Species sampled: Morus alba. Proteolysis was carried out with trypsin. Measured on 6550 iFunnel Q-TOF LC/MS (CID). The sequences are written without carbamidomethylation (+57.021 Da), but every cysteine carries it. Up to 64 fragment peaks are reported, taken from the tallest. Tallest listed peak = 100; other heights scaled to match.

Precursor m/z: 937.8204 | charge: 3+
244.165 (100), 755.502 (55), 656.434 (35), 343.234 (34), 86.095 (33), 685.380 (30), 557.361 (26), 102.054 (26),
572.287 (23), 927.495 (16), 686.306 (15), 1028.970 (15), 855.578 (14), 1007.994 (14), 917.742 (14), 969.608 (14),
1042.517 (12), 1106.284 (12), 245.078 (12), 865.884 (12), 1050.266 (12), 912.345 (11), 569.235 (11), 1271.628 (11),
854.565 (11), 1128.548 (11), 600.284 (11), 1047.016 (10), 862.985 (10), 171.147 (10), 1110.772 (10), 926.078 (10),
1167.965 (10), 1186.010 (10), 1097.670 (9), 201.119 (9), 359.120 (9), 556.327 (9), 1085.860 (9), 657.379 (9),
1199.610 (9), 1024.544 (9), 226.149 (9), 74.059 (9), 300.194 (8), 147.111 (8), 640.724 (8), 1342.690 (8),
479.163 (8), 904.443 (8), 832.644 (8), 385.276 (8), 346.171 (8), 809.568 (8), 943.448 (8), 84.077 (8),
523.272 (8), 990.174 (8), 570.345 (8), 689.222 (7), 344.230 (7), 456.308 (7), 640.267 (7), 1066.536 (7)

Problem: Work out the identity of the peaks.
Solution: 147.11 y1, 74.06 y1²⁺, 244.17 y2, 343.23 y3, 456.31 y4, 557.36 y5, 656.43 y6, 755.50 y7, 854.57 y8, 1097.67 y10, 572.29 b5, 685.38 b6, 927.50 b8, 1042.52 b9, 201.12 a2, 657.38 a6, 245.08 int. ED, 359.12 int. DEN, 86.10 immonium L/I, 102.05 immonium E

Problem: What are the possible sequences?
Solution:
1) LDITELLEDLDAEEDENVVVTLVPK: 99%

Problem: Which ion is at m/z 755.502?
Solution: What appears at m/z 755.502 is y7, namely the last 7 residues (VVTLVPK), charge 1+.

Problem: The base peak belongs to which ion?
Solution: For m/z 244.165, the assignment is y2: the last 2 residues (PK), charge 1+.

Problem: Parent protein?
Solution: Polyphenol oxidase (L484_012131, W9RDC2, Morus notabilis), residues 560 to 584.